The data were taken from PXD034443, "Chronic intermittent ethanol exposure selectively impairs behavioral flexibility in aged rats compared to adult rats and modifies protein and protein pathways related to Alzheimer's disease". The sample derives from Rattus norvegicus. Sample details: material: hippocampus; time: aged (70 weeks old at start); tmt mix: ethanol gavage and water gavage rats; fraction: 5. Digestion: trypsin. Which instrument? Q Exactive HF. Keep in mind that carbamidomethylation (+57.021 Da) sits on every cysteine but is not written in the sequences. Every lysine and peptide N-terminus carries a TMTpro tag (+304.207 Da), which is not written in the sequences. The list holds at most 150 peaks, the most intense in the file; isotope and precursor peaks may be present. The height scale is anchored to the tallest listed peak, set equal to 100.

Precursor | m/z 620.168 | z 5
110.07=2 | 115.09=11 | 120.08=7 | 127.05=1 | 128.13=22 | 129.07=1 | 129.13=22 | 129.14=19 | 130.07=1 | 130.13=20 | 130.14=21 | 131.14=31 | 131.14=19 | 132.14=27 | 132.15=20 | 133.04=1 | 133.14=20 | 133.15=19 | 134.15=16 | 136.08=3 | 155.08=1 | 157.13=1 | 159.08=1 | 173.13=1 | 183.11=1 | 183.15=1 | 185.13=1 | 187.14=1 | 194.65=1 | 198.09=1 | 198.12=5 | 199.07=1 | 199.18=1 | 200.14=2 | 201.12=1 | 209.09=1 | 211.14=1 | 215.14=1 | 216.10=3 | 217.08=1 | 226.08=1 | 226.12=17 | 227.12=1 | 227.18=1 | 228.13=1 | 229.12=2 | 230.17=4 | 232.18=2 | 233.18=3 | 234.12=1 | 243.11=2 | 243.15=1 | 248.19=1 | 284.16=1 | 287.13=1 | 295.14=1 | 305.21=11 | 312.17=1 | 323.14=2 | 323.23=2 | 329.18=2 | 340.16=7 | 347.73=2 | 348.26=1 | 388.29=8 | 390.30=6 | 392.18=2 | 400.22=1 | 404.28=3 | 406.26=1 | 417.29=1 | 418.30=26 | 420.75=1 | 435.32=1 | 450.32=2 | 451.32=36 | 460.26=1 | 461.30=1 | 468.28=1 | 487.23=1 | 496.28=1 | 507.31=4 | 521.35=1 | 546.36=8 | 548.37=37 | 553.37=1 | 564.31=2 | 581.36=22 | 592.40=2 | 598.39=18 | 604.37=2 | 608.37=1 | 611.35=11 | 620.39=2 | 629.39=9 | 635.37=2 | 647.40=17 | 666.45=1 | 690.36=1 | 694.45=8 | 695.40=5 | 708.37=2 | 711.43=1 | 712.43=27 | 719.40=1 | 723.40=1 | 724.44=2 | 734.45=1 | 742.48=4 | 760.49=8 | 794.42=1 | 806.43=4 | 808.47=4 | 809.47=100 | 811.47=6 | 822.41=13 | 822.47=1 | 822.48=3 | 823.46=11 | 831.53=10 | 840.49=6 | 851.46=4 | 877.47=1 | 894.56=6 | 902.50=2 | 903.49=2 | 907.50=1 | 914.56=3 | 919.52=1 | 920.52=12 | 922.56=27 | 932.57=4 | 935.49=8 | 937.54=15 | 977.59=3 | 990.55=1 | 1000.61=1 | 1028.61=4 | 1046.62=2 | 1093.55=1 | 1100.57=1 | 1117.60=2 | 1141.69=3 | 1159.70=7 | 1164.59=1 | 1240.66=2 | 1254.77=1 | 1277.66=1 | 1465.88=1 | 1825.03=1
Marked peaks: 451.32 [y1+], 548.37 [y2+], 1825.03 [y12+], 418.30 [b1+], 546.36 [b2+], 647.40 [b3+], 760.49 [b4+], 831.53 [b5+], 932.57 [b6+], 1046.62 [b7+], 1159.70 [b8+], 629.39 [b3-H2O+], 742.48 [b4-H2O+], 914.56 [b6-H2O+], 1028.61 [b7-H2O+], 1141.69 [b8-H2O+], 1254.77 [b9-H2O+], 390.30 [a1+], 287.13 [internal ATN], 329.18 [internal TNL], 400.22 [internal LATN], 604.37 [internal KGN], 635.37 [internal SDK], 719.40 [internal DKGN], 305.21 [tag ion], 128.13 [tag reporter], 129.13 [tag reporter], 129.14 [tag reporter], 130.13 [tag reporter], 130.14 [tag reporter], 131.14 [tag reporter], 131.14 [tag reporter], 132.14 [tag reporter], 132.15 [tag reporter], 133.14 [tag reporter], 133.15 [tag reporter], 134.15 [tag reporter]
Shortlist:
  LQTLATNLLASEASDKGNLPK	very high
PTMs: only the fixed ones
Elemental formula: C118[13C]21H237N29[15N]6O42
Theoretical neutral mass: 3095.8012 Da
Bonds covered: 11 of 20
Order taken from the database: A10-L19
Apparently also in the isolation window: VCGSNLLSICK (3+), giving 564.31 [b2+], 611.35 [y2+], 708.37 [b4+], 724.44 [y3+], 811.47 [y4+], 822.41 [b5+], 935.49 [b6+]